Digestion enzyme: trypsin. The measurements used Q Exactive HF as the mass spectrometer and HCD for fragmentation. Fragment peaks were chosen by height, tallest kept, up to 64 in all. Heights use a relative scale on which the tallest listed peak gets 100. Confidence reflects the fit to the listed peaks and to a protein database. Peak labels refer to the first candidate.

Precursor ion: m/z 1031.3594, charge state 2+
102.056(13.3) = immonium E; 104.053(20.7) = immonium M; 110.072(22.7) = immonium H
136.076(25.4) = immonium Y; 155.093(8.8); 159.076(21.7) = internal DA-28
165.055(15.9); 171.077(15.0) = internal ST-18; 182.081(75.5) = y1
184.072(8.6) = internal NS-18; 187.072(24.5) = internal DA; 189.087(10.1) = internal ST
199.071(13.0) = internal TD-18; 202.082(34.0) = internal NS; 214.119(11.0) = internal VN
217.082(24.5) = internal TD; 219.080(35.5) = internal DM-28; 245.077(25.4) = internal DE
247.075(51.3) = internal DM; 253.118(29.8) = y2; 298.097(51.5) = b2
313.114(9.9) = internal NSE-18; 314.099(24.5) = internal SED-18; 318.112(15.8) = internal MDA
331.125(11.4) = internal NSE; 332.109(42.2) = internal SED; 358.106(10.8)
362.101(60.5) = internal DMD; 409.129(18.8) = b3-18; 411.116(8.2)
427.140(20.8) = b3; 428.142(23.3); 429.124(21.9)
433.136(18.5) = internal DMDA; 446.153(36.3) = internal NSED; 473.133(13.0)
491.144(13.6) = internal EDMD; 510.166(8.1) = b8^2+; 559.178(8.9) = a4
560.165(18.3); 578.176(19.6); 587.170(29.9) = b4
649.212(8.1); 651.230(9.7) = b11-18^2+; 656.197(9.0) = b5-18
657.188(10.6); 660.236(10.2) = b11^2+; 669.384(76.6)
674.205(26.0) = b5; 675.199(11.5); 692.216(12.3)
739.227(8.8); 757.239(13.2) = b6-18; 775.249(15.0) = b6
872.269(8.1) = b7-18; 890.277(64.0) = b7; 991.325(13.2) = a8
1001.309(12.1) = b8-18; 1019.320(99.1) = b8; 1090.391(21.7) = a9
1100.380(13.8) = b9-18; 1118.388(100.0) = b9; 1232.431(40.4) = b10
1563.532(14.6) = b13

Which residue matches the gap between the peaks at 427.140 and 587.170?
Measured gap 160.030 versus residue mass 160.031: a match to cysteine (C) with carbamidomethylation.

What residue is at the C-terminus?
Y (tyrosine).

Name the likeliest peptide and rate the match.
HC[+57.0215]EC[+57.0215]STDEVNSEDMDAY, near certain, 99%